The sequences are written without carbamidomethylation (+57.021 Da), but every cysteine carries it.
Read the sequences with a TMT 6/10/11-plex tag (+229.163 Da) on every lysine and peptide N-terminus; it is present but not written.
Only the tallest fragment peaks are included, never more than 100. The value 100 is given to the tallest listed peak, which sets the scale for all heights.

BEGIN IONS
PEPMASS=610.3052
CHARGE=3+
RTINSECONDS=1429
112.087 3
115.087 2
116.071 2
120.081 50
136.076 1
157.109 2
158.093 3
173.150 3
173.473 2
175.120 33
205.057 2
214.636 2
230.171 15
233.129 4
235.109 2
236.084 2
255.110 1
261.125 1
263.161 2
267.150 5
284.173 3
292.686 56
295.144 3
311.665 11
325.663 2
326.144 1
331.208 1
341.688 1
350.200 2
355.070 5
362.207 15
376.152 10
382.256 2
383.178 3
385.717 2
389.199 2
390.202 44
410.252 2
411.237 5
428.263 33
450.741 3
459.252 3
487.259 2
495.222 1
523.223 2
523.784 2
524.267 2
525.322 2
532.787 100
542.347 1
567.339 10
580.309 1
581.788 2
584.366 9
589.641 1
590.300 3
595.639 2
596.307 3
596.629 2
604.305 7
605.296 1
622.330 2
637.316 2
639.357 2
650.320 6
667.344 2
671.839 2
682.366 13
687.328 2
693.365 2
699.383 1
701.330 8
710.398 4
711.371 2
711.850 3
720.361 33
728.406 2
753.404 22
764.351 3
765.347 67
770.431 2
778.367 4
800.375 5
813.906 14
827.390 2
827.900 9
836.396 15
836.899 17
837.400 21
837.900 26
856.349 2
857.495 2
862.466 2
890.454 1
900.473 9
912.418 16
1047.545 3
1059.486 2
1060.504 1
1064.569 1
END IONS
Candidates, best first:
  CPYDFFADRPGVR | 99%
Mods: only the fixed ones; Formula: C80[13C]4H122N21[15N]O22S; Theoretical neutral mass: 1827.8929 Da; Matched intensity: 77%; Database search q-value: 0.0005; Observed mass: 1827.894 Da; Order not shown by the fragments: none
Ion assignments: 112.087 [immonium R-NH3], 120.081 [immonium F], 136.076 [immonium Y], 157.109 [y1-H2O], 158.093 [y1-NH3], 175.120 [y1], 214.636 [y4++], 230.171 [intact tag], 233.129 [internal PY-CO], 261.125 [internal PY], 267.150 [internal FF-CO], 284.173 [y5-NH3++], 292.686 [y5++], 295.144 [internal FF], 331.208 [y3], 341.688 [y6-NH3++], 350.200 [y6++], 362.207 [a1], 376.152 [internal PYD], 385.717 [y7++], 390.202 [b1], 410.252 [y4-H2O], 411.237 [y4-NH3], 428.263 [y4], 450.741 [y8-NH3++], 459.252 [y8++], 487.259 [b2], 523.223 [internal PYDF], 523.784 [y9-H2O++], 532.787 [y9++], 567.339 [y5-NH3], 581.788 [y10-NH3++], 584.366 [y5], 590.300 [y10++], 604.305 [p-H2O+++], 622.330 [a3], 650.320 [b3], 671.839 [y11++], 682.366 [y6-NH3], 701.330 [b9++], 711.850 [y12-NH3++], 720.361 [y12++], 753.404 [y7-NH3], 765.347 [b4], 770.431 [y7], 778.367 [b11++], 827.900 [b12++], 900.473 [y8-NH3], 912.418 [b5], 1047.545 [y9-NH3], 1059.486 [b6], 1064.569 [y9]

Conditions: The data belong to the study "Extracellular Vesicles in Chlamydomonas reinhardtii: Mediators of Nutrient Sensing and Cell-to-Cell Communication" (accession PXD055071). This one is from Chlamydomonas reinhardtii. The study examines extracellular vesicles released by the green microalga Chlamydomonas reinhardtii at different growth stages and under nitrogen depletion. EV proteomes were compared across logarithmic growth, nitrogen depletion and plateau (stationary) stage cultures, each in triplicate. Conditions of this sample: material: extracellular vesicles from culture medium. Cleavage enzyme: trypsin. Acquired on Orbitrap Fusion with HCD.